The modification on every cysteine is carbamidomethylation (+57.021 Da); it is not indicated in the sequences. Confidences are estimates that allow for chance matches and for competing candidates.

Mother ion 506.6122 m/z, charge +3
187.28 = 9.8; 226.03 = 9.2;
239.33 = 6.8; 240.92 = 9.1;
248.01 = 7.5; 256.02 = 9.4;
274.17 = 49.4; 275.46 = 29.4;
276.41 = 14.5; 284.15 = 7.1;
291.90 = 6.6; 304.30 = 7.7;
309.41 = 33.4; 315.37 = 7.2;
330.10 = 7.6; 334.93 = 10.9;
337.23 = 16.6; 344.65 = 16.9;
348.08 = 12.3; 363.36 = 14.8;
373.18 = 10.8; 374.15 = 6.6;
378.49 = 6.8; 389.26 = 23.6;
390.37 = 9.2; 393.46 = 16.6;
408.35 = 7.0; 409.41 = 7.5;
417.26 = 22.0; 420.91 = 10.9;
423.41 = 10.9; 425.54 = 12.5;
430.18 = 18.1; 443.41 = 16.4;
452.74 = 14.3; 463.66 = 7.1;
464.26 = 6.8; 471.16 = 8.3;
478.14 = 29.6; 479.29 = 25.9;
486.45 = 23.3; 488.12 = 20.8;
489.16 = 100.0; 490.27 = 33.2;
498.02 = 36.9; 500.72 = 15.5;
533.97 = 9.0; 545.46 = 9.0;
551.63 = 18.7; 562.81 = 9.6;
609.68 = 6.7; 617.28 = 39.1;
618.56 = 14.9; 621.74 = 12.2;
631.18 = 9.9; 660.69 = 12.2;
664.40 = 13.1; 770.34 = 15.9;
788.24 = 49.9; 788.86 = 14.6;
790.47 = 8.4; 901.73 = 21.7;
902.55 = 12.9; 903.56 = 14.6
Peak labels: 274.17: y2 +VR; 389.26: y3 +D; 617.28: y5 +LN(+0.98); 309.41: y5^2; 430.18: y7^2 +EL; 489.16: b4; 330.10: b6^2 +GL; 788.24: b7 +E; 471.16: b4-H2O; 500.72: p-H2O^3; 490.27: b4 13C
Match: FELVGLELLN(+0.98)DVR
Conf.: 98%
Runners-up: none found
Modifications: deamidation on N10; Elemental formula: C69H112N16O22; Intensity explained: 35%; Bonds covered: 6 of 12; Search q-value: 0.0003; Precursor neutral mass: 1516.815 Da; Order taken from the database: F1-V4, G5-L6, L9-N10, V12-R13

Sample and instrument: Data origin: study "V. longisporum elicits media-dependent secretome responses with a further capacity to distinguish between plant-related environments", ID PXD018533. Material from Verticillium longisporum was analysed. Sample conditions: strain: Vl43; material: culture supernatant (exoproteome); medium: simulated xylem medium; time: 4 days in test medium after 4 days pre-culture. The protein sample was treated with trypsin for digestion. The mass spectrometer used was LTQ Orbitrap Velos, with CID as the fragmentation method. The fragment scans are low resolution (about ±0.5 m/z).